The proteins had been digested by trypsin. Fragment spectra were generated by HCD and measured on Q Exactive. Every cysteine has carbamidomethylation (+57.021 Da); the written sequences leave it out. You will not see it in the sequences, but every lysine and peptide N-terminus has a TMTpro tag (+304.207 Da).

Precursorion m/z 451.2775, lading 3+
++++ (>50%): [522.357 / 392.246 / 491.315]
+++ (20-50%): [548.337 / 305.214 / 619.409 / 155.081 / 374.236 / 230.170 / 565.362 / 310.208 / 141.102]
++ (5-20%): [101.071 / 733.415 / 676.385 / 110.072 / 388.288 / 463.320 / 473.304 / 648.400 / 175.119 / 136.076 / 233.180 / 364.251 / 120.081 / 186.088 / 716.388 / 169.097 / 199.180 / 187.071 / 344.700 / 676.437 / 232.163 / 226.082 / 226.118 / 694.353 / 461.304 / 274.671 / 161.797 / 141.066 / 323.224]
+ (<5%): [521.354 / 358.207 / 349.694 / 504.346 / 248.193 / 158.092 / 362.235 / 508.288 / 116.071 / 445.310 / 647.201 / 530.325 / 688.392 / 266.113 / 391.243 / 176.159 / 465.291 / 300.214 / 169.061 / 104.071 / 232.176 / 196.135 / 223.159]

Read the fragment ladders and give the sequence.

The neutral mass of the precursor (m/z 451.2775, 3+) is 1350.811 Da.

From a start of water plus a proton (19.018), the y ions read from the C-terminal end:
y2 522.357: +503.339 = a gap, perhaps A + K(+304.21)
y3 619.409: +97.052 = P
y4 676.437: +57.028 = G
Remaining mass between the last y ion and MH+: 675.38 = a stretch that the mass alone does not identify

From the N-terminus, the b series, with one proton (1.007) as its origin:
b1 392.246: +391.239 = S with the terminal +304.21
b2 491.315: +99.069 = V
b3 548.337: +57.022 = G
b5 733.415: +185.078 = a gap, perhaps A + N, or G + Q
Interval from the last b ion to the full peptide (MH+ less H2O): 600.39 = a stretch that the mass alone does not identify

Given the precursor mass, the b ion at 548.337 and the y ion at 676.437 break bonds that are 128.05 apart: Q

Result: SVGQGP[503.339 Da], incomplete where a mass is shown.

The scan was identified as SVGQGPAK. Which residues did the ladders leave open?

503.339 Da is AK[+304.2071], whose residues add up to 503.339.
Total: 1350.812 Da calculated, 1350.811 Da from the precursor.

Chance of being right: 99%
Interpreted peaks: 101.07 is imm Q | 141.10 is PA-CO internal | 155.08 is GP internal | 158.09 is GQ-CO internal | 169.10 is PA internal | 186.09 is GQ internal | 226.12 is GPA internal | 305.21 is whole tag | 310.21 is y3 2+ | 364.25 is a1 | 392.25 is b1 | 463.32 is a2 | 473.30 is b2-H2O | 491.32 is b2 | 504.35 is y2-H2O | 522.36 is y2 | 530.33 is b3-H2O | 548.34 is b3 | 619.41 is y3 | 676.44 is y4 | 716.39 is b5-NH3 | 733.42 is b5